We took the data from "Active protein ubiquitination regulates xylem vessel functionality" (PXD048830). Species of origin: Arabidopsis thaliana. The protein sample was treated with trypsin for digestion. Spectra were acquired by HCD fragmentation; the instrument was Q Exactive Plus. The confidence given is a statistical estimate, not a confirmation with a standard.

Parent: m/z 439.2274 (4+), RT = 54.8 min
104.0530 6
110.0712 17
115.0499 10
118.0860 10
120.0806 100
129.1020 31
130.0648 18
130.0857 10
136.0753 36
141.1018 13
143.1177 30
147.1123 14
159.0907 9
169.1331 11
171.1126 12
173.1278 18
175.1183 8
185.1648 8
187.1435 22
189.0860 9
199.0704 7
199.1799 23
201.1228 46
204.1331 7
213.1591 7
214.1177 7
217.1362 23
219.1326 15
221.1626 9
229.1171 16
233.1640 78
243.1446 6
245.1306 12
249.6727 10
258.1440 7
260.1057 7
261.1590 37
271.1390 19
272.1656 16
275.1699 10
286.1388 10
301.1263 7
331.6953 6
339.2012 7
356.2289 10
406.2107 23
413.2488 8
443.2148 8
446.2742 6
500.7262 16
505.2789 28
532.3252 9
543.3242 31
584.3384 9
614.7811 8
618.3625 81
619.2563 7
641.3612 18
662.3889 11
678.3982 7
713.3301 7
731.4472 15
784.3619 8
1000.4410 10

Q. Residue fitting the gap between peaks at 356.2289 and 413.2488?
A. That is a gap of 57.0199, so it matches glycine (G) (residue mass 57.0215).

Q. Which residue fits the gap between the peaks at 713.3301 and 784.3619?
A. Spacing 71.0318 -> alanine (A), residue mass 71.0371.

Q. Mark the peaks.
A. 118.0860 [y1]; 219.1326 [y2]; 713.3301 [y6]; 784.3619 [y7]; 443.2148 [y8++]; 1000.4410 [y9]; 500.7262 [y9++]; 614.7811 [y11++]; 356.2289 [b2]; 413.2488 [b3]; 641.3612 [b5]; 201.1228 [y2-H2O]; 339.2012 [b2-NH3]; 286.1388 [GLD internal]; 110.0712 [Imm-H]; 136.0753 [Imm-Y]

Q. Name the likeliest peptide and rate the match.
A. LK[+114.0429]GLDIDTAGHHYTV
Estimated confidence: 99%

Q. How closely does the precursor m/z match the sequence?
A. With a calculated m/z of 439.2272, the error comes to +0.6 ppm.